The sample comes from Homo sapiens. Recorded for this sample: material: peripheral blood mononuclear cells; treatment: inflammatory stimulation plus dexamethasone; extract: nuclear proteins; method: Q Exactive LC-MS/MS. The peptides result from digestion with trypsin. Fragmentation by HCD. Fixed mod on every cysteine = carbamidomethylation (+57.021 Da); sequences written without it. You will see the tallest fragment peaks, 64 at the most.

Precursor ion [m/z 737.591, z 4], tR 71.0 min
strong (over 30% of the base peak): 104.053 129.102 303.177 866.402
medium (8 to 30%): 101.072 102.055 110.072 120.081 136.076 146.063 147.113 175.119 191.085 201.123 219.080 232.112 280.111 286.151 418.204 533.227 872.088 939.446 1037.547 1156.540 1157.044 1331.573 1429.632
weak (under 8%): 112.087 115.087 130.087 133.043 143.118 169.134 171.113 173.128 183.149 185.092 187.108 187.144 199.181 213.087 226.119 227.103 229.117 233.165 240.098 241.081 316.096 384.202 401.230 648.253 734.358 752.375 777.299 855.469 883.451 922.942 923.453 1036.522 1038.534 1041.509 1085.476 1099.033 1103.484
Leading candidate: MSDPERGQTTLPFRPVTQEEDDDQR
Match confidence: 99%
Alternatives: none in contention
Modified residues: none
Formula: C121H191N37O47S
Share of listed intensity explained: 58%
Cleavages seen: 12 of 24
Measured neutral mass: 2946.335 Da
Stretches of unproven order: P4-T10, P12-R14, P15-E19
Assigned peaks: 101.072 = imm Q | 102.055 = imm E | 104.053 = imm M | 112.087 = imm R-NH3 | 120.081 = imm F | 173.128 = int(VT-CO) | 175.119 = y1 | 185.092 = int(DP-CO) | 191.085 = a2 | 201.123 = int(VT) | 213.087 = int(DP) | 219.080 = b2 | 227.103 = int(PE) | 286.151 = y2-NH3 | 303.177 = y2 | 316.096 = b3-H2O | 401.230 = int(PFR) | 418.204 = y3 | 533.227 = y4 | 648.253 = y5 | 777.299 = y6 | 866.402 = y14++ | 872.088 = y22+++ | 922.942 = y15++ | 939.446 = y24+++ | 1085.476 = b10-H2O | 1103.484 = b10 | 1331.573 = y11